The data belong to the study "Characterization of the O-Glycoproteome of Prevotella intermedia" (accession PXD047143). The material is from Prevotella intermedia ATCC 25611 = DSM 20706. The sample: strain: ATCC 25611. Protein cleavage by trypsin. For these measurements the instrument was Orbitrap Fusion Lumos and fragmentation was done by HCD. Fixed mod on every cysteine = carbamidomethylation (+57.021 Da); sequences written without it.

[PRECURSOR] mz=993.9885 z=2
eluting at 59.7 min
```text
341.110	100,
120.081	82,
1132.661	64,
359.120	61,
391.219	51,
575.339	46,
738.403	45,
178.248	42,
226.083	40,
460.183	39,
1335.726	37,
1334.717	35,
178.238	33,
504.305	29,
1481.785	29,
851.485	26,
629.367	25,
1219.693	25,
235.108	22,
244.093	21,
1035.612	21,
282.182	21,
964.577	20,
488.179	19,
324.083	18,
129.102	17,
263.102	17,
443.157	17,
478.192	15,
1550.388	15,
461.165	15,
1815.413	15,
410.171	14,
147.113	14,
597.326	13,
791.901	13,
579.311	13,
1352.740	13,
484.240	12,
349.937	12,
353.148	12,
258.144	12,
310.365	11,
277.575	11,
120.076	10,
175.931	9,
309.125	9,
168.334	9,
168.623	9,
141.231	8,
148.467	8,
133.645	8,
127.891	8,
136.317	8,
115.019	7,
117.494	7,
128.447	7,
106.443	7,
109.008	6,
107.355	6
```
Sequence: ENDFFDSPALLYAITE[Methyl]K (prob. 75%)
Neutral mass: 1985.962 Da
Annotated peaks:
m/z 147.113: y1
m/z 391.219: y3
m/z 504.305: y4
m/z 575.339: y5
m/z 738.403: y6
m/z 851.485: y7
m/z 964.577: y8
m/z 1035.612: y9
m/z 1132.661: y10
m/z 1219.693: y11
m/z 1334.717: y12
m/z 1481.785: y13
m/z 244.093: b2
m/z 359.120: b3
m/z 129.102: y1-H2O
m/z 226.083: b2-H2O
m/z 341.110: b3-H2O
m/z 488.179: b4-H2O
m/z 235.108: internal YA
m/z 263.102: internal DF
m/z 282.182: internal PAL
m/z 410.171: internal DFF
m/z 629.367: internal PALLYA
m/z 120.081: imm F
m/z 1335.726: y12 isotope